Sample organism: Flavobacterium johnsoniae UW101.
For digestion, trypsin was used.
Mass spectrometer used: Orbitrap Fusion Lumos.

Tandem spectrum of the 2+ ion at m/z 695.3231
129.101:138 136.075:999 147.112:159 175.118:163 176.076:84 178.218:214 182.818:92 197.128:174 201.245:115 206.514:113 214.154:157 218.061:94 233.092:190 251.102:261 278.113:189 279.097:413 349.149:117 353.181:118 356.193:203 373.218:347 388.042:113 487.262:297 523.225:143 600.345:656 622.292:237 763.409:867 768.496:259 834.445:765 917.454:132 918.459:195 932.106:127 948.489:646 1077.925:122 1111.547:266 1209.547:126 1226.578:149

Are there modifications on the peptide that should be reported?
No.

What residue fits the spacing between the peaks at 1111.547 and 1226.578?
With a residue mass of 115.027, aspartate (D) matches the gap of 115.031.

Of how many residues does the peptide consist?
Peptide length = 11 residues.

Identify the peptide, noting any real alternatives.
YDYNAYLNPTR
Estimated confidence: secure, 99%

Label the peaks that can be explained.
m/z 136.075: imm Y
m/z 175.118: y1
m/z 251.102: a2
m/z 278.113: int. YN
m/z 279.097: b2
m/z 349.149: int. YNA
m/z 356.193: y3-NH3
m/z 373.218: y3
m/z 487.262: y4
m/z 600.345: y5
m/z 763.409: y6
m/z 834.445: y7
m/z 948.489: y8
m/z 1111.547: y9
m/z 1209.547: y10-NH3
m/z 1226.578: y10

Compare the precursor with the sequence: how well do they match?
Error in ppm: -3.2 (calculated m/z 695.3253).